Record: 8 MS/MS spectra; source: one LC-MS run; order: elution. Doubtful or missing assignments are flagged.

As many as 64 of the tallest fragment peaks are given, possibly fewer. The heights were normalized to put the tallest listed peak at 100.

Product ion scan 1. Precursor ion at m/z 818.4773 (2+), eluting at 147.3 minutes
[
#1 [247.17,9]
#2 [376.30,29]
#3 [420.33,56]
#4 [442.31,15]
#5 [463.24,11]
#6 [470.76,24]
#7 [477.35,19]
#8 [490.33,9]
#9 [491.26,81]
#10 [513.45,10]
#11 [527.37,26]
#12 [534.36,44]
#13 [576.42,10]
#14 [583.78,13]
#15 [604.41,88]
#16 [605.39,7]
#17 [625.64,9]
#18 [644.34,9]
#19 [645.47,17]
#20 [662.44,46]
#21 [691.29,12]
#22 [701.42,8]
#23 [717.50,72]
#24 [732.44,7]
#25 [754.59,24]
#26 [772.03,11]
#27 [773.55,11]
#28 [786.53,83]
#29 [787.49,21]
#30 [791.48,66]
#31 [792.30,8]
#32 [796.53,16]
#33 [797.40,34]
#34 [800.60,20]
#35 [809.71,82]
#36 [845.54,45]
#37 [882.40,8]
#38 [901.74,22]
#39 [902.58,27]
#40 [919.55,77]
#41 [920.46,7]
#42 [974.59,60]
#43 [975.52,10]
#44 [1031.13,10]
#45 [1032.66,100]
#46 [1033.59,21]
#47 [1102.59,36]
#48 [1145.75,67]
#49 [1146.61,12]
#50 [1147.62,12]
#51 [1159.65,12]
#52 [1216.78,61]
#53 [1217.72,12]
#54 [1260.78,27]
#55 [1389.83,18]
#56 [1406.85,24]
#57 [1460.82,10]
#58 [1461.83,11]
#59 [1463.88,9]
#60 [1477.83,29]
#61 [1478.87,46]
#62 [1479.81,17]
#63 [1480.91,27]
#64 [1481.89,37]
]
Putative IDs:
1. [TMT6plex]-W[Trp->Kynurenin]ALLQEQGTK[TMT6plex], probability 90%
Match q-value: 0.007
Labelled peaks: 376.30 is y1; 420.33 is b1; 463.24 is a2; 477.35 is y2; 491.26 is b2; 534.36 is y3; 576.42 is a3; 604.41 is b3; 605.39 is b3 isotope; 644.34 is y4-18; 645.47 is y4-17; 662.44 is y4; 717.50 is b4; 773.55 is y5-18; 791.48 is y5; 792.30 is y5 isotope; 809.71 is p-18^2; 845.54 is b5; 902.58 is y6-17; 919.55 is y6; 920.46 is y6 isotope; 974.59 is b6; 975.52 is b6 isotope; 1032.66 is y7; 1033.59 is y7 isotope; 1102.59 is b7; 1145.75 is y8; 1146.61 is y8 isotope; 1159.65 is b8; 1216.78 is y9; 1217.72 is y9 isotope; 1260.78 is b9

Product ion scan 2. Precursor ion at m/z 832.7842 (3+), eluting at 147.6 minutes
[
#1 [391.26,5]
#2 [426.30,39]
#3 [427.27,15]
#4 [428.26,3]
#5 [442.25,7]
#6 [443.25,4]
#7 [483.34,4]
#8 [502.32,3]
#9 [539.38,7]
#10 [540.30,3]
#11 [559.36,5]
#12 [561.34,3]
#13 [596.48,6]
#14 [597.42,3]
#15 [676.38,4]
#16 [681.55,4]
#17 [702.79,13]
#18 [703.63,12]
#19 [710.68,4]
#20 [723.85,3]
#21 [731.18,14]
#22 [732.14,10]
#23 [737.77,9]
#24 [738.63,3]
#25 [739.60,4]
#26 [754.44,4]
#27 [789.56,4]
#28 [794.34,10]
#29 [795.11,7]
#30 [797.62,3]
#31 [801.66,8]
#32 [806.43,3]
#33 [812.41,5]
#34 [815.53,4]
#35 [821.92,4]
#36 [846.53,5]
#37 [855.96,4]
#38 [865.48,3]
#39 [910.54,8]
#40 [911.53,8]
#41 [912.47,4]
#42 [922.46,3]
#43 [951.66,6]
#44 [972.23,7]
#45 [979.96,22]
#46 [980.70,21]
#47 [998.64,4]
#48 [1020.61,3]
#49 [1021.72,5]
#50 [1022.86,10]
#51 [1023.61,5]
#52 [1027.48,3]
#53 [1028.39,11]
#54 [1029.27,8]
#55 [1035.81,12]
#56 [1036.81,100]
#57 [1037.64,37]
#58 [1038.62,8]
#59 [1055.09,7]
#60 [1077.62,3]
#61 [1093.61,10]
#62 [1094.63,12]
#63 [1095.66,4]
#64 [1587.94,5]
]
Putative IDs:
1. [TMT6plex]-GSQGPP[Oxidation]GPIGPP[Oxidation]GLIGEQGIPGPR, probability 30%
Labelled peaks: 426.30 is y4; 427.27 is y4 isotope; 502.32 is b3; 539.38 is y5; 540.30 is y5 isotope; 559.36 is b4; 596.48 is y6; 702.79 is y14^2; 731.18 is y15^2; 737.77 is b14^2; 794.34 is b15^2; 910.54 is y9; 979.96 is b19^2; 1093.61 is b10

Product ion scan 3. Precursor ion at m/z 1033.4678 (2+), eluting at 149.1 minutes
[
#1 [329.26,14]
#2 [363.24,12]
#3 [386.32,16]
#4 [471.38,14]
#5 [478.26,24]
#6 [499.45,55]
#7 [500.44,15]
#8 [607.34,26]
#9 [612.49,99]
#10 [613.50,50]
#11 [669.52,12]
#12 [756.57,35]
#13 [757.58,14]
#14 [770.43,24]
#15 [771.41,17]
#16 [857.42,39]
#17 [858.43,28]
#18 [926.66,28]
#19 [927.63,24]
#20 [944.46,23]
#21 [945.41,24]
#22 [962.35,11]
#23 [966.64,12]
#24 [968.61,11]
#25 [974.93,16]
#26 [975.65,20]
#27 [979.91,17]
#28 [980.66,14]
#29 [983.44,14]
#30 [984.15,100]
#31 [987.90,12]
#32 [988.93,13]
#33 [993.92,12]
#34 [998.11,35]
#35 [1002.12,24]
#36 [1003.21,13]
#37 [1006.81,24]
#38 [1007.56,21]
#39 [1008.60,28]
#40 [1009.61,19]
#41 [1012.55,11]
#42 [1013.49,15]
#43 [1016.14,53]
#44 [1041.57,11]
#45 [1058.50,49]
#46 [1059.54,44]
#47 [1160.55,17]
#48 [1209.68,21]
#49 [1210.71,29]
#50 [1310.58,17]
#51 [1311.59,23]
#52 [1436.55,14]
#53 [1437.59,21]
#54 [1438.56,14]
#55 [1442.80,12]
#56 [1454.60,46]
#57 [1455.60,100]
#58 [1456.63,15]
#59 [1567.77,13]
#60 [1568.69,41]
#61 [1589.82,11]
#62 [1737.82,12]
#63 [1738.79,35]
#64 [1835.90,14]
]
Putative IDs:
1. [TMT6plex]-VGLIGSC[Trioxidation]TNSSYEDMGR, probability 90%
Protein: Aconitate hydratase, mitochondrial (Aco2, Q99KI0)
Labelled peaks: 329.26 is b1; 363.24 is y3; 386.32 is b2; 471.38 is a3; 478.26 is y4; 499.45 is b3; 500.44 is b3 isotope; 607.34 is y5; 612.49 is b4; 613.50 is b4 isotope; 669.52 is b5; 756.57 is b6; 757.58 is b6 isotope; 770.43 is y6; 857.42 is y7; 944.46 is y8; 1008.60 is b8; 1009.61 is b8 isotope; 1041.57 is y9-17; 1058.50 is y9; 1209.68 is b10; 1310.58 is y11; 1436.55 is y13-18; 1437.59 is y13-17; 1438.56 is y13-17 isotope; 1442.80 is b12-17; 1454.60 is y13; 1567.77 is y14; 1737.82 is y16

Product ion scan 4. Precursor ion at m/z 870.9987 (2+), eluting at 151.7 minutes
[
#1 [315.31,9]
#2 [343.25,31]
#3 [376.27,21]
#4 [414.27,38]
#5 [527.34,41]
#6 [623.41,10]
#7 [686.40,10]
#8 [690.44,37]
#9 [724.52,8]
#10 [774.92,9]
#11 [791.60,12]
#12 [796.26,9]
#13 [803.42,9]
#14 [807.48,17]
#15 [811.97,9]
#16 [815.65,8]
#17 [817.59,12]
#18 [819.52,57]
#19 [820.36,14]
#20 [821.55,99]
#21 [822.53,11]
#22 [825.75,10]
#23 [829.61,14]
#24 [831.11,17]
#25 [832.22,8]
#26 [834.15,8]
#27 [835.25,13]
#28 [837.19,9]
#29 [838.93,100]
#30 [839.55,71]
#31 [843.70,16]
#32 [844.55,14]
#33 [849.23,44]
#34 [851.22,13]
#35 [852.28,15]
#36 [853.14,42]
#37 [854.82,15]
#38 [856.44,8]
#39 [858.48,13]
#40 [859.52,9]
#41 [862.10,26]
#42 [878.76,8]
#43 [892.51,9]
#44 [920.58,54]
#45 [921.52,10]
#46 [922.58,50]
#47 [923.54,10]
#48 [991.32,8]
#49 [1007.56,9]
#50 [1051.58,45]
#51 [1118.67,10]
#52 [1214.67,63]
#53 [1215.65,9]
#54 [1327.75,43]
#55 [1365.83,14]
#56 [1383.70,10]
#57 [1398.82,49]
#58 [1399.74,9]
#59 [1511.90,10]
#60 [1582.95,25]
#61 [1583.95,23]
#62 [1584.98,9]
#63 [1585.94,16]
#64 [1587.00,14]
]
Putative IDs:
1. [TMT6plex]-IALYETPTGW[Trp->Kynurenin]K[TMT6plex], probability 90%
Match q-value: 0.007
Protein: Phosphoglucomutase-1 (Pgm1, Q9D0F9)
Labelled peaks: 315.31 is a1; 343.25 is b1; 376.27 is y1; 414.27 is b2; 527.34 is b3; 623.41 is y3; 690.44 is b4; 724.52 is y4; 819.52 is b5; 820.36 is b5 isotope; 821.55 is y5; 822.53 is y5 isotope; 862.10 is p-18^2; 920.58 is b6; 921.52 is b6 isotope; 922.58 is y6; 923.54 is y6 isotope; 1051.58 is y7; 1118.67 is b8; 1214.67 is y8; 1215.65 is y8 isotope; 1327.75 is y9; 1365.83 is b10; 1398.82 is y10; 1399.74 is y10 isotope

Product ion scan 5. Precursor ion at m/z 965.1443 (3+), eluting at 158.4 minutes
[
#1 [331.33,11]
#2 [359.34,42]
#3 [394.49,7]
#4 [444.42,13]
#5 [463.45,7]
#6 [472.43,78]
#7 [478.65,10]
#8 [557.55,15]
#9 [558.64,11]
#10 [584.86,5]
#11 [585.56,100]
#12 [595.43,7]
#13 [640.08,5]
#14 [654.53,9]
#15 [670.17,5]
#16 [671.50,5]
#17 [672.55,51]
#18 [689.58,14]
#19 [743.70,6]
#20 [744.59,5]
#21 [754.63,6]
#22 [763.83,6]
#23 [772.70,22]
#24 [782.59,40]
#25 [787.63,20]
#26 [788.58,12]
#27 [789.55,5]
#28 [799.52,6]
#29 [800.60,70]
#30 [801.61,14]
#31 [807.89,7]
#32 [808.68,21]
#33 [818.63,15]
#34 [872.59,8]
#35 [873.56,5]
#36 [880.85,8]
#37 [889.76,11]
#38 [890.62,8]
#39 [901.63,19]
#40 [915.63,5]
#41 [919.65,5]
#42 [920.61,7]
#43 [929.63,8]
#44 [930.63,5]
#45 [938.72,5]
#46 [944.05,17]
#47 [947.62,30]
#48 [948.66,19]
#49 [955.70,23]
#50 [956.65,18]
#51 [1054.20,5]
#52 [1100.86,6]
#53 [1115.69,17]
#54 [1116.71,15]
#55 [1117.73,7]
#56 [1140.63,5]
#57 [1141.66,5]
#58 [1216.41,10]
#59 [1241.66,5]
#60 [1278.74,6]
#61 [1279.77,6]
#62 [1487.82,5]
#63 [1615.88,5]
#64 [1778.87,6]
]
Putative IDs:
1. [TMT6plex]-LLDGDEGPN[Deamidated]TGGMGAYC[Carbamidomethyl]PAPQVSK[TMT6plex], probability 60%
Labelled peaks: 359.34 is y1-17; 394.49 is y5^2; 463.45 is y2; 478.65 is y7^2; 640.08 is y9^2; 672.55 is y4-18; 743.70 is b5; 772.70 is b14^2; 787.63 is y5; 788.58 is y5 isotope; 799.52 is b15-18^2; 808.68 is b15^2; 872.59 is b6; 873.56 is b6 isotope; 889.76 is b16^2; 901.63 is a7; 929.63 is b7; 930.63 is b7 isotope; 938.72 is y7-17; 955.70 is y7; 956.65 is y7 isotope; 1054.20 is b19^2; 1115.69 is y8; 1116.71 is y8 isotope; 1141.66 is b9; 1216.41 is b22^2; 1278.74 is y9; 1487.82 is b13; 1615.88 is b15; 1778.87 is b16

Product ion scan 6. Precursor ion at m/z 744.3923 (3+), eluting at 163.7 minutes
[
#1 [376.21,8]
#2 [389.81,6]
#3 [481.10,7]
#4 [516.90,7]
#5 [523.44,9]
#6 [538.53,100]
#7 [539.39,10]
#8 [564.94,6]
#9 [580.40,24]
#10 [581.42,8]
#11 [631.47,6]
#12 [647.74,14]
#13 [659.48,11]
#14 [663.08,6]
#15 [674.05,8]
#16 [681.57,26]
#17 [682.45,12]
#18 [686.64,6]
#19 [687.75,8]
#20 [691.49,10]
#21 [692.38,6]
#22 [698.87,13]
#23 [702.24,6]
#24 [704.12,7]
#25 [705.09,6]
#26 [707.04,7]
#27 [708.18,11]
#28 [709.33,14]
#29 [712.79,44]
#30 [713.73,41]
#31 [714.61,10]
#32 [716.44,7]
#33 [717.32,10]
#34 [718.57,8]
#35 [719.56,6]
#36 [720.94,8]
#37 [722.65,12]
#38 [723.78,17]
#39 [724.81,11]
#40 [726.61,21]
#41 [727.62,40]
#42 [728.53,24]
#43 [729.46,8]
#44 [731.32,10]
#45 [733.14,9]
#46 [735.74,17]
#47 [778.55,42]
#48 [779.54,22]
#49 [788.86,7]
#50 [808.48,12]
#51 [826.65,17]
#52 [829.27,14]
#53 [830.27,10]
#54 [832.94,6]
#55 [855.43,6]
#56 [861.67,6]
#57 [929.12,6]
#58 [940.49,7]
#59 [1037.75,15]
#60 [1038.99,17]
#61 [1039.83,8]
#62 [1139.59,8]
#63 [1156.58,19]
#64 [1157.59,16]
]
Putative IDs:
1. [TMT6plex]-RSIQFVDW[Dioxidation]C[Carbamidomethyl]PTGFK[TMT6plex], probability 90%
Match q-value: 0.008
Labelled peaks: 376.21 is y1; 389.81 is y5^2; 523.44 is y2; 538.53 is b7^2; 580.40 is y3; 581.42 is y3 isotope; 647.74 is b8^2; 681.57 is y4; 682.45 is y4 isotope; 727.62 is b9^2; 778.55 is y5; 779.54 is y5 isotope; 826.65 is b11^2; 861.67 is b5; 1139.59 is y7-17; 1156.58 is y7; 1157.59 is y7 isotope

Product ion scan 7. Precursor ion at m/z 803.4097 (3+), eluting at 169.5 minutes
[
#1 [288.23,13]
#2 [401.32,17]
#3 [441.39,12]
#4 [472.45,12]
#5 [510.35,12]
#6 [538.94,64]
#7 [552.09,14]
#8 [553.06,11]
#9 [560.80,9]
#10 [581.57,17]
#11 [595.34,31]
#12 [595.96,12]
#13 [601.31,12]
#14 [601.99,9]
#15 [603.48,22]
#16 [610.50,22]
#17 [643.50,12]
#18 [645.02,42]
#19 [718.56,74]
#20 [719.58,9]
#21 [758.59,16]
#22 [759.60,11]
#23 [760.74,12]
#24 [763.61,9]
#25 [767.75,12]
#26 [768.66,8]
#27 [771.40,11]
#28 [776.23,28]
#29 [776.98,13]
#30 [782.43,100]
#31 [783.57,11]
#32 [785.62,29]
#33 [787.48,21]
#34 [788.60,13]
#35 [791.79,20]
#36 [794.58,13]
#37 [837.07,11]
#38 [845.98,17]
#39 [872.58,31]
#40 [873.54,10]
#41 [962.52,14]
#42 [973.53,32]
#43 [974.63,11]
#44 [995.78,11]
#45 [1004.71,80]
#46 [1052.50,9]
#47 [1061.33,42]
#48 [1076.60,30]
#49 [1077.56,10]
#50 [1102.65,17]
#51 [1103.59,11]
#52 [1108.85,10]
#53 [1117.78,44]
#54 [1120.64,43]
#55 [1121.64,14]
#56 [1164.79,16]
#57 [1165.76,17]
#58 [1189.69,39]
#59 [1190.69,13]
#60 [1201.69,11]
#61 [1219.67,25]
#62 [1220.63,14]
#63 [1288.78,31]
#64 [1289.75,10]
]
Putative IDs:
1. [TMT6plex]-M[Dioxidation]LLDPMGGIVM[Oxidation]TNDGNAILR, probability 55%
2. [TMT6plex]-MLLDPM[Dioxidation]GGIVM[Oxidation]TNDGNAILR, probability 35%
The site of the modification is ambiguous.
Protein: T-complex protein 1 subunit gamma (Cct3, P80318)
Labelled peaks (best match): 288.23 is y2; 401.32 is y3; 472.45 is y4; 538.94 is b8^2; 560.80 is y10^2; 595.34 is b9^2; 610.50 is y11^2; 643.50 is y6; 645.02 is b10^2; 718.56 is b11^2; 758.59 is y7; 872.58 is y8; 873.54 is y8 isotope; 962.52 is b6; 973.53 is y9; 974.63 is y9 isotope; 1004.71 is b17^2; 1061.33 is b18^2; 1076.60 is b8; 1077.56 is b8 isotope; 1108.85 is b19-18^2; 1117.78 is b19^2; 1120.64 is y10; 1121.64 is y10 isotope; 1189.69 is b9; 1190.69 is b9 isotope; 1201.69 is y11-18; 1219.67 is y11; 1220.63 is y11 isotope; 1288.78 is b10; 1289.75 is b10 isotope

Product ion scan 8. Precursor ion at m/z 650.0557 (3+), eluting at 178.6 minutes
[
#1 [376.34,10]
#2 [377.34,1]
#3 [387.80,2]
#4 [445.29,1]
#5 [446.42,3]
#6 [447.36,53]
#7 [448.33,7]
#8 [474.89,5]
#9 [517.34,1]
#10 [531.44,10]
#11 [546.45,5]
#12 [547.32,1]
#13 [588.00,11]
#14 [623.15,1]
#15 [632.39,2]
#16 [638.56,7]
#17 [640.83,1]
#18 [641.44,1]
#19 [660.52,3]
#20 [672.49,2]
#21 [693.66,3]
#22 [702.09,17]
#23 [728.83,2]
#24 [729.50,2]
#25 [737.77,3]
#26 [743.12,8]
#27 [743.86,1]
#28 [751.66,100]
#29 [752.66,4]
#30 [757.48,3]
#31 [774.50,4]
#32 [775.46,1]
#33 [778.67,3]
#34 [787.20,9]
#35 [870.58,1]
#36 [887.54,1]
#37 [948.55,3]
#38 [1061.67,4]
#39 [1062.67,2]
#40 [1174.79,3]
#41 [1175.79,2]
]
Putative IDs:
1. [TMT6plex]-TVLIM[Dioxidation]ELINNVAK[TMT6plex], probability 75%
Labelled peaks: 376.34 is y1; 377.34 is y1 isotope; 447.36 is y2; 448.33 is y2 isotope; 474.89 is b6^2; 531.44 is b7^2; 546.45 is y3; 547.32 is y3 isotope; 588.00 is b8^2; 660.52 is y4; 702.09 is b10^2; 751.66 is b11^2; 757.48 is y5-17; 774.50 is y5; 775.46 is y5 isotope; 787.20 is b12^2; 948.55 is b6; 1061.67 is b7; 1062.67 is b7 isotope; 1174.79 is b8; 1175.79 is b8 isotope

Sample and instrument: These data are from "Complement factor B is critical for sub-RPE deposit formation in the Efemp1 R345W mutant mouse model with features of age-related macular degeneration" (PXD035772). The sample was sourced from Mus musculus. The study tests whether alternative complement pathway factor B (Cfb) is needed for sub-RPE deposit formation in Efemp1 R345W knock-in mice, a model with features of age-related macular degeneration. Eye proteomes from aged mice of different genotypes were compared by TMT11 multiplexed quantitative proteomics. All runs are fractions of one pooled labelled sample. Digestion enzyme: trypsin. Fragmentation: CID; instrument: Orbitrap Fusion Lumos. Low-resolution MS/MS; allow 0.5 m/z on fragment masses.